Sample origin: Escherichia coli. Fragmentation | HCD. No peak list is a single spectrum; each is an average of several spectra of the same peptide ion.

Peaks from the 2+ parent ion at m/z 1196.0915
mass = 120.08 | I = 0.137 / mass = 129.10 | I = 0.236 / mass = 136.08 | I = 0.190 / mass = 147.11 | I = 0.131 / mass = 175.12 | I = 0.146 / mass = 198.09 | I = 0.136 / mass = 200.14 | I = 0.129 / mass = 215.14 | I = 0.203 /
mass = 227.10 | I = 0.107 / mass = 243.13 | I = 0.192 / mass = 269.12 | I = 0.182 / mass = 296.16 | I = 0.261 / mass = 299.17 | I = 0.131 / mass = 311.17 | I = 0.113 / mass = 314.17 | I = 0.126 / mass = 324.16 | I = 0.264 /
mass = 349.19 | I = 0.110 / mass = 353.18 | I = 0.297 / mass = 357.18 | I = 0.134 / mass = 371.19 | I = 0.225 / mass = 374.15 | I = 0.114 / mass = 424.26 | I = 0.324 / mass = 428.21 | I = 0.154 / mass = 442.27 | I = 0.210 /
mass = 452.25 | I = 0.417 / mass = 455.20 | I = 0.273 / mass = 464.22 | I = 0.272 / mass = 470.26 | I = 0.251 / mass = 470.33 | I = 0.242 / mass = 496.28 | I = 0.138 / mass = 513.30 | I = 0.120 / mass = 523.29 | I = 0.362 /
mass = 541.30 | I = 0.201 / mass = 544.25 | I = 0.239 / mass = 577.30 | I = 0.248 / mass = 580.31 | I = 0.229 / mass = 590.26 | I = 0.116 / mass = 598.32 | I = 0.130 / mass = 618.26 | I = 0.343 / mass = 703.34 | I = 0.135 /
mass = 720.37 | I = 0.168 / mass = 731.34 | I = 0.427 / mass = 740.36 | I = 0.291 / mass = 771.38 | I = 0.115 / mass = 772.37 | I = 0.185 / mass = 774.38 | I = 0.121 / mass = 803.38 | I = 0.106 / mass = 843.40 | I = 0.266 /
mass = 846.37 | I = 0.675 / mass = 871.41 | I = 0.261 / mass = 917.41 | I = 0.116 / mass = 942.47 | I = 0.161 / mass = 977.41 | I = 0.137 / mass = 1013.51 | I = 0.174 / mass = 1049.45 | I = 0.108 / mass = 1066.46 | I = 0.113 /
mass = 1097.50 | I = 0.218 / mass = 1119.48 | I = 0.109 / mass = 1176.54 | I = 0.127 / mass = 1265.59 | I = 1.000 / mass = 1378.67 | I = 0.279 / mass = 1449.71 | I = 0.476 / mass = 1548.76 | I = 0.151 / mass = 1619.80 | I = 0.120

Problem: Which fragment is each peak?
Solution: 129.10 = y1-H2O; 136.08 = immonium Y; 147.11 = y1; 200.14 = y2-H2O; 215.14 = a2; 227.10 = int(PE); 243.13 = b2; 296.16 = b3-H2O; 299.17 = int(AGVA); 314.17 = b3; 324.16 = int(PPE); 349.19 = y3; 353.18 = b4-H2O; 371.19 = b4; 374.15 = int(AGC(pam)A); 442.27 = a5; 452.25 = b5-H2O; 455.20 = int(PPEM); 464.22 = y4; 470.26 = b5; 513.30 = a6; 523.29 = b6-H2O; 541.30 = b6; 577.30 = y5; 580.31 = b7-H2O; 598.32 = b7; 618.26 = int(PPEMY); 731.34 = int(PPEMYI); 740.36 = y6; 772.37 = b8; 843.40 = b9; 871.41 = y7; 942.47 = b10; 1013.51 = b11; 1097.50 = y9; 1176.54 = y10-H2O; 1265.59 = y11; 1378.67 = y12; 1449.71 = y13; 1619.80 = y15

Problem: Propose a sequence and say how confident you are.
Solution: ELAGVAGC(pam)AVAIAPPEMYIDMAK
Assignment confidence: 99%

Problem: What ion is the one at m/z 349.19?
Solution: Identity of m/z 349.19: y3 - the last 3 residues (MAK), charge 1+.

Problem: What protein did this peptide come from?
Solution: Triosephosphate isomerase (tpiA, P0A858), residues 29 to 51.

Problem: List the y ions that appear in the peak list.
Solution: y1, y3, y4, y5, y6, y7, y9, y11, y12, y13 and y15.

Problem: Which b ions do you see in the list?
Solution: b2, b3, b4, b5, b6, b7, b8, b9, b10 and b11.